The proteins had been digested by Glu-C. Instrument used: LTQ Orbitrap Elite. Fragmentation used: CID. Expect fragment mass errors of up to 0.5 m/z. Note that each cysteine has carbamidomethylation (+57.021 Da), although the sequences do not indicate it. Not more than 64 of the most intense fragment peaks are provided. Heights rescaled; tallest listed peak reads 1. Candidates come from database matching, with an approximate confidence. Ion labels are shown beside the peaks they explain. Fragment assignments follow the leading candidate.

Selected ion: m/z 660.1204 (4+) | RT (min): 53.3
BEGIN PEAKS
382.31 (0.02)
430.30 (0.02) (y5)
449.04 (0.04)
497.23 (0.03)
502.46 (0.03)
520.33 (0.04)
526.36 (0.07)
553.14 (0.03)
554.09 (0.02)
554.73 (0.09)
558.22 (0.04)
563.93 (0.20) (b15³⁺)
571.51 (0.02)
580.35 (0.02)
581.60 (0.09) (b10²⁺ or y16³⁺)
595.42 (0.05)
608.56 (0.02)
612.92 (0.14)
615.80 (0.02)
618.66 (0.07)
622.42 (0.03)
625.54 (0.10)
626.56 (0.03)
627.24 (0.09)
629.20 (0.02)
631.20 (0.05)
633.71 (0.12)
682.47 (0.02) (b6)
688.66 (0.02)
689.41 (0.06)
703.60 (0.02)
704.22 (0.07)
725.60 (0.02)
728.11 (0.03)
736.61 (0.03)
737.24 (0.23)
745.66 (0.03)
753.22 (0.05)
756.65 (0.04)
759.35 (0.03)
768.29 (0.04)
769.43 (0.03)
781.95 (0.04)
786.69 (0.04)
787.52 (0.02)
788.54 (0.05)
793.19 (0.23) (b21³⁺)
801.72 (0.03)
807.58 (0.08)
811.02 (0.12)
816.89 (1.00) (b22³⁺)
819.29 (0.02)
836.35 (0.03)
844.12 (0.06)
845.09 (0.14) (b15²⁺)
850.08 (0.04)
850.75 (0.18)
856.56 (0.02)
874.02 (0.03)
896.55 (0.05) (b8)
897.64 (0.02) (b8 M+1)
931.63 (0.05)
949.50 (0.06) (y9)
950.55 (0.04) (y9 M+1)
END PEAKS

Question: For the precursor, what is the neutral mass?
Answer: 2636.452 Da, where the mass equals 4 times (m/z − 1.00728).

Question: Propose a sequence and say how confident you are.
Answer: RGVIQKVDQHSKQAIYTRVPAATA [high, 99%]

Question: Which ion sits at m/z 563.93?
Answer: m/z 563.93 is b15³⁺: the first 15 residues (RGVIQKVDQHSKQAI), charge 3+.

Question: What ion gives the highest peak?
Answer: m/z 816.89: b22³⁺, the first 22 residues (RGVIQKVDQHSKQAIYTRVPAA), charge 3+.

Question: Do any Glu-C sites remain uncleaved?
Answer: None.

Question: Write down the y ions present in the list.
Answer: y5 and y9.